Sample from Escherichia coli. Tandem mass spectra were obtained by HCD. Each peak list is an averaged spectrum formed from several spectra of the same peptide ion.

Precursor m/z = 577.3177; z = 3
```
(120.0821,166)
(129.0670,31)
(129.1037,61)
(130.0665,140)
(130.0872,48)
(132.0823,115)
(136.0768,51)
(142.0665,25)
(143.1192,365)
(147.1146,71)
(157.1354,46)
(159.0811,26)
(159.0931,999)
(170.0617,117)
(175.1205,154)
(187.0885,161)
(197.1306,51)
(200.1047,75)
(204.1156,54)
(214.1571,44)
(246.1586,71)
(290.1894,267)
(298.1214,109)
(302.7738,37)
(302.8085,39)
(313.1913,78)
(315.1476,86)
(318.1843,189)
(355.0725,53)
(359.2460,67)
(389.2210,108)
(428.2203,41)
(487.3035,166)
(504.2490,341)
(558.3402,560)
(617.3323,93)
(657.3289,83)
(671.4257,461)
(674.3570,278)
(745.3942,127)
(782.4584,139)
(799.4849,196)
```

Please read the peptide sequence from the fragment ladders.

The precursor sits at m/z 577.3177 with charge 3+, so the neutral mass is 1728.931 Da.

Start at 19.018 (water plus a proton) and follow the y series from the C-terminus:
y1 175.1205: +156.1027 = R
y2 246.1586: +71.0381 = A
y3 359.2460: +113.0874 = L/I
y4 487.3035: +128.0575 = Q
y5 558.3402: +71.0367 = A
y6 671.4257: +113.0855 = L/I
y7 799.4849: +128.0592 = Q
End of the y ladder to MH+: 930.45 = a gap (residues unknown)

Here is the b series, read from the N-terminus and starting from a proton (1.007):
b 318.1843: +317.1770 = a gap (residues unknown)
b 389.2210: +71.0367 = A
b 504.2490: +115.0280 = D
b 617.3323: +113.0833 = L/I
b 674.3570: +57.0247 = G
b 745.3942: +71.0372 = A

Across the two ladders, b 745.3942 to the complement of y 799.4849: 186.07 = W

From these steps alone: <317.1770>ADLGAWQLAQLAR. L stands for leucine or isoleucine, which have the same mass.

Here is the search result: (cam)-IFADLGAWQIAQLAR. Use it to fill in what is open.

(cam)-IF accounts for the 317.1770 gap (calc. 317.174).
The whole peptide comes to 1728.931 Da, against 1728.931 measured.

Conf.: near certain
Matched peaks: immonium F 120.0821 | int GA 129.0670 | a1 143.1192 | immonium W 159.0931 | y1 175.1205 | int AQ 200.1047 | y2 246.1586 | a2 290.1894 | int QIA 313.1913 | int WQ 315.1476 | b2 318.1843 | y3 359.2460 | b3 389.2210 | y4 487.3035 | b4 504.2490 | y5 558.3402 | b5 617.3323 | y6 671.4257 | b6 674.3570 | b7 745.3942 | y7-NH3 782.4584 | y7 799.4849